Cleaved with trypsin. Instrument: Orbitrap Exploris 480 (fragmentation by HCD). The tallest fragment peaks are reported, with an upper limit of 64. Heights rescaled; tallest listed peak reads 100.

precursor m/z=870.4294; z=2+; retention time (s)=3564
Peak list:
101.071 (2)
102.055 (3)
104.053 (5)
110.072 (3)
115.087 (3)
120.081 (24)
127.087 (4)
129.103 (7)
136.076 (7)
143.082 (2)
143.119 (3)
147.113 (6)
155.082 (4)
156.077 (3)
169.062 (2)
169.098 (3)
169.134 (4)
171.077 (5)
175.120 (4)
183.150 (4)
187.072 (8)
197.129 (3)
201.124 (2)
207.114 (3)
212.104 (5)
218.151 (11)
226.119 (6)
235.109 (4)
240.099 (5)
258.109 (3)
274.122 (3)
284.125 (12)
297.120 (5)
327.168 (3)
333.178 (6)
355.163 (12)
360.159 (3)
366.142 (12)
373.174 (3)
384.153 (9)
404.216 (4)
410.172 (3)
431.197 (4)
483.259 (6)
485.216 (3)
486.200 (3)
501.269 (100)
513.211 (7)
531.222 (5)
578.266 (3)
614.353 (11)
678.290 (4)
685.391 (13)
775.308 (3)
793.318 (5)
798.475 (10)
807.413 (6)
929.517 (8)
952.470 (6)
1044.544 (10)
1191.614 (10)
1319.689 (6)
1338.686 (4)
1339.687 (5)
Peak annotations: 147.113 = y1 +K, 218.151 = y2 +A, 333.178 = y3 +D, 404.216 = y4 +A, 501.269 = y5 +P, 614.353 = y6 +I, 685.391 = y7 +A, 798.475 = y8 +I, 929.517 = y9 +M, 1044.544 = y10 +D, 1191.614 = y11 +F, 1338.686 = y12 +F, 187.072 = b2 +EG, 258.109 = b3 +A, 129.103 = y1-H2O, 201.124 = y2-NH3, 483.259 = y5-H2O, 169.062 = b2-H2O, 240.099 = b3-H2O, 297.120 = b4-H2O, 384.153 = b5-H2O, 531.222 = b6-H2O, 678.290 = b7-H2O, 793.318 = b8-H2O, 102.055 = a1, 169.098 = PA internal, 207.114 = SF-CO internal, 235.109 = SF internal, 284.125 = PAD internal, 355.163 = PADA internal, 360.159 = DMI internal, 410.172 = FFD internal, 431.197 = DMIA internal, 104.053 = immonium M, 120.081 = immonium F, 1339.687 = y12 13C
Likeliest peptide: EGAGSFFDMIAIPADAK
P(correct): 0.90
Mods: none; Elemental formula: C78H118N18O25S; Theoretical neutral mass: 1738.8236 Da; Error: +11.8 ppm; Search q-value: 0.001